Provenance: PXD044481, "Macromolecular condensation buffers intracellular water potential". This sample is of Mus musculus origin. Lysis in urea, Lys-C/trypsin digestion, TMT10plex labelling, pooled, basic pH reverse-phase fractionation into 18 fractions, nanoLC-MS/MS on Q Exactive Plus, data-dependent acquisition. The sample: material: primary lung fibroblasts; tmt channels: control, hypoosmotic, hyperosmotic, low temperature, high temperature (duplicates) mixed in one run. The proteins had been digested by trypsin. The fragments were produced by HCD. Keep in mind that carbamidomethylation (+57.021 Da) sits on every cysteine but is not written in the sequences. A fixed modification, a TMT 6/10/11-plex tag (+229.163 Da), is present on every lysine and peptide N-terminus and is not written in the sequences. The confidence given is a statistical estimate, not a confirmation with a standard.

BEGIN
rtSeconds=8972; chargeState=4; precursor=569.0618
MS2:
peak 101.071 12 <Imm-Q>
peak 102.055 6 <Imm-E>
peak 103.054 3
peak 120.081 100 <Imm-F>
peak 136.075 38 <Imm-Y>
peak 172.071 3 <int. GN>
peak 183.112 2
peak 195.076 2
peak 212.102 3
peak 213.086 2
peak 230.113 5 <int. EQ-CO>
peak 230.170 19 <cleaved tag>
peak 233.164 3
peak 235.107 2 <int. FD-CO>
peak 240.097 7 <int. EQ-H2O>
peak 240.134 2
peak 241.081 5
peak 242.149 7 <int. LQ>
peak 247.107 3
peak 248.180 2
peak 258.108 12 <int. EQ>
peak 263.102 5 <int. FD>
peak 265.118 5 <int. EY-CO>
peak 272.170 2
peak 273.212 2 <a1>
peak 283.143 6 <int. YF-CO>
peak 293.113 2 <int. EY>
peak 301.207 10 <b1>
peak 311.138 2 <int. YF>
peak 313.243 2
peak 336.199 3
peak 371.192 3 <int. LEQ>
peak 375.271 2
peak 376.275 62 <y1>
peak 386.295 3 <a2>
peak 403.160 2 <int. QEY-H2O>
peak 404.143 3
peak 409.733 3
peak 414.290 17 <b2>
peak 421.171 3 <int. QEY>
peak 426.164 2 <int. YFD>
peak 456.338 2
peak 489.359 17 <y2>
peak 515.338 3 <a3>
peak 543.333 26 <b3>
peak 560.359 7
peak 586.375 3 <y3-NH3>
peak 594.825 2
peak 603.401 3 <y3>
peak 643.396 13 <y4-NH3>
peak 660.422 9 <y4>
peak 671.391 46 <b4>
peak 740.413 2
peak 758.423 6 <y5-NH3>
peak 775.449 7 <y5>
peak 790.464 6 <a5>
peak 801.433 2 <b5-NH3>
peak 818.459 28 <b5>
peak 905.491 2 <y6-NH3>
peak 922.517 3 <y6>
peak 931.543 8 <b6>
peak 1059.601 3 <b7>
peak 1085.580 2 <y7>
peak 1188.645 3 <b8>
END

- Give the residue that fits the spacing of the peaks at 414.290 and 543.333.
  The separation is 129.043, consistent with glutamate (E) at residue mass 129.043.

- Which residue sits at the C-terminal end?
  Lysine [K].

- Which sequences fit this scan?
  ALEQFLQEYFDGNLK
Conf.: 99%
Competing matches: none close

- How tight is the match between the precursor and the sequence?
  The mass error is +1.6 ppm, as the calculated m/z is 569.0609.

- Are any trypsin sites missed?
  The peptide contains none.

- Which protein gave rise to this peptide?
  Protein disulfide-isomerase A3 (Pdia3, P27773), residues 348 to 362.

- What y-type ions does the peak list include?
  y1, y2, y3, y4, y5, y6 and y7.